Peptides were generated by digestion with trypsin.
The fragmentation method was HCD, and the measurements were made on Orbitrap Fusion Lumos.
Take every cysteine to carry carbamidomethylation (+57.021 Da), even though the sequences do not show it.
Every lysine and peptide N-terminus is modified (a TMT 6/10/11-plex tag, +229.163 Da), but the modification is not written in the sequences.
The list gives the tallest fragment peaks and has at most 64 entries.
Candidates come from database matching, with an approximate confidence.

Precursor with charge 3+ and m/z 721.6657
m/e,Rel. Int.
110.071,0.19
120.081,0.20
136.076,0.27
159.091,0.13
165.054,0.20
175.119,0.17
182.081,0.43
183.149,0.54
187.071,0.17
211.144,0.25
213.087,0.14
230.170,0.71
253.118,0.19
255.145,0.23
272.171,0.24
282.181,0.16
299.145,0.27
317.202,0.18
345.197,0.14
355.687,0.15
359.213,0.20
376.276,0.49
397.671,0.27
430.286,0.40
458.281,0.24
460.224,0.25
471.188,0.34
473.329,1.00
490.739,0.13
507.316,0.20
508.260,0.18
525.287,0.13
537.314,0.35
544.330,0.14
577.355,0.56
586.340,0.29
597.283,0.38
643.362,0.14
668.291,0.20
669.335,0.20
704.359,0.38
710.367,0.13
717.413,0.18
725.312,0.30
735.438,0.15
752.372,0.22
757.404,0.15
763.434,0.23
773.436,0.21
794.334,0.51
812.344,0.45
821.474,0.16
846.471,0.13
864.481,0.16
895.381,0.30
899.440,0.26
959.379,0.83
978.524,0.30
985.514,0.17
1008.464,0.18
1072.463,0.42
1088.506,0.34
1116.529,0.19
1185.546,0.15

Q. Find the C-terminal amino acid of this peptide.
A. Tyrosine (Y).

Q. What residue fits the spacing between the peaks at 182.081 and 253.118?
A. That is a gap of 71.037, so it matches alanine (A) (residue mass 71.037).

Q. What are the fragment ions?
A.
959.379  b6
230.170  whole tag
794.334  b5-H2O
812.344  b5
182.081  y1
1072.463  b7
895.381  b6-CH4SO
725.312  b4
136.076  Y immonium
668.291  b3
253.118  y2
1008.464  b7-CH4SO
508.260  b2
317.202  a1
282.181  internal API
1185.546  b8
345.197  b1

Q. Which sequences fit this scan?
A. DYCGSM[+15.9949]IIEGEEAPIAY, probability 99%

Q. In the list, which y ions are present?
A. y1 and y2.

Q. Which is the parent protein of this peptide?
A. Amine oxidase [flavin-containing] B (MAOB, Q6PLK3), residues 310 to 326; it is shared, with other genes numbering 10.